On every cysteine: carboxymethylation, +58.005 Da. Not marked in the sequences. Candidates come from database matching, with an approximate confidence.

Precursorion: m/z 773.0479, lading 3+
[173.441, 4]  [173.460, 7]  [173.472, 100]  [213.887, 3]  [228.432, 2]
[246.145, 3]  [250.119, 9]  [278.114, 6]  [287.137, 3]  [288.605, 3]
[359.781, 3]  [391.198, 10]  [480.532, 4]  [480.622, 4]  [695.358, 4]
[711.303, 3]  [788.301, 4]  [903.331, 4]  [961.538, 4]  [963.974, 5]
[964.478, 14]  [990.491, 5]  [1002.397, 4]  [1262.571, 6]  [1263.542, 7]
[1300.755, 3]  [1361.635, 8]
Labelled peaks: 250.119 (a2), 278.114 (b2), 287.137 (y2-NH3), 391.198 (b3), 788.301 (y6), 903.331 (y7), 963.974 (y17++), 1002.397 (y8)
Peptide call: NYLPAINGIVFLVDCADHER
Assignment confidence: 0.90
PTMs: only the fixed ones | Monoisotopic mass: 2316.1209 Da | Precursor error: +0.4 ppm | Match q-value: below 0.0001 | Precursor neutral mass: 2316.122 Da

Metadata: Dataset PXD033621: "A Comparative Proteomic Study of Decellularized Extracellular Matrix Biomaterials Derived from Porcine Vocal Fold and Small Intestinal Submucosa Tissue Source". Derived from Sus scrofa. Conditions of this sample: material: vocal fold; treatment: decellularized. Peptides were produced with trypsin as the protease. Instrument | Orbitrap Fusion.